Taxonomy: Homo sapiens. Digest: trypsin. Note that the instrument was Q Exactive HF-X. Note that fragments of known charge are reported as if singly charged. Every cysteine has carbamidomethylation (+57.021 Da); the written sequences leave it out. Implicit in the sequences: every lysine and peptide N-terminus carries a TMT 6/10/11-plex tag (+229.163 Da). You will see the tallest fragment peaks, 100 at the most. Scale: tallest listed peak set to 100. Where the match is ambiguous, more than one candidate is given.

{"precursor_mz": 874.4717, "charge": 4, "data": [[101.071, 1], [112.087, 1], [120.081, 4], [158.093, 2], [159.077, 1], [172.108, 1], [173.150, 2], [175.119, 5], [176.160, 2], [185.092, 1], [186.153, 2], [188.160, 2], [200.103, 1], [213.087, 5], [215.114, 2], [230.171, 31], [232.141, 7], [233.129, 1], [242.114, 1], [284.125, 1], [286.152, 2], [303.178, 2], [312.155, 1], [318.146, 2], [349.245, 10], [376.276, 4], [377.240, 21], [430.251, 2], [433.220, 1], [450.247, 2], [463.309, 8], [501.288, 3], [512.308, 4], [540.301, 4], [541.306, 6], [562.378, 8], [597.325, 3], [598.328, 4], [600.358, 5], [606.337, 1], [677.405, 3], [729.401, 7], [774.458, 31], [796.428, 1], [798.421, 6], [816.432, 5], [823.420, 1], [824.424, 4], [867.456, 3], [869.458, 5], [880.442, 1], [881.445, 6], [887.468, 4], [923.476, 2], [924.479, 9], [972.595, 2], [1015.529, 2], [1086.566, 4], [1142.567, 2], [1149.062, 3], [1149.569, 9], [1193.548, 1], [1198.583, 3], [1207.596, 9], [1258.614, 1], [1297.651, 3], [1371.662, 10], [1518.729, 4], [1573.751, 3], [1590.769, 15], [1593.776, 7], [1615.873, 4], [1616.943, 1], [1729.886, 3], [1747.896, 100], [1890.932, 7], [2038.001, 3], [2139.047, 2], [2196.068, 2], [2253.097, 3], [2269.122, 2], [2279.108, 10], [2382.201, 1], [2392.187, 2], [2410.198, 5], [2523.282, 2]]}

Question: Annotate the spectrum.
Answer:
m/z 376.276: y1+ +K
m/z 463.309: y2+ +S
m/z 562.378: y3+ +V
m/z 677.405: y4+ +D
m/z 774.458: y5+ +P
m/z 972.595: y7+ +VV
m/z 430.251: b2+ +AE
m/z 501.288: b3+ +A
m/z 600.358: b4+ +V
m/z 729.401: b5+ +E
m/z 816.432: b6+ +S
m/z 887.468: b7+ +A
m/z 1015.529: b8+ +Q
m/z 1086.566: b9+ +A
m/z 1258.614: b11+ +GD
m/z 1615.873: b12+ +K
m/z 1890.932: b14+ +CD
m/z 2038.001: b15+ +F
m/z 2139.047: b16+ +T
m/z 2196.068: b17+ +G
m/z 1149.062: b18++ +T
m/z 2410.198: b19+ +L
m/z 2523.282: b20+ +I
m/z 798.421: b6-H2O+
m/z 869.458: b7-H2O+
m/z 2279.108: b18-H2O+
m/z 2392.187: b19-H2O+
m/z 2382.201: a19+
m/z 312.155: internal-VPD
m/z 101.071: imm(Q)
m/z 120.081: imm(F)
m/z 230.171: whole tag

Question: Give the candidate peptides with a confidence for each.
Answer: AEAVESAQAGDKCDFTGTLIVVPDVSK
Confidence in the match: confident, 99%
Also possible: n/a

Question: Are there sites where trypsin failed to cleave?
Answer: The enzyme failed to cut after K12, giving a count of 1.

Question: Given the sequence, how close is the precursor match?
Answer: Calculated m/z: 874.4718; error: -0.2 ppm.

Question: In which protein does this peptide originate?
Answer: DNA replication licensing factor MCM6 (MCM6, Q14566), residues 230 to 256.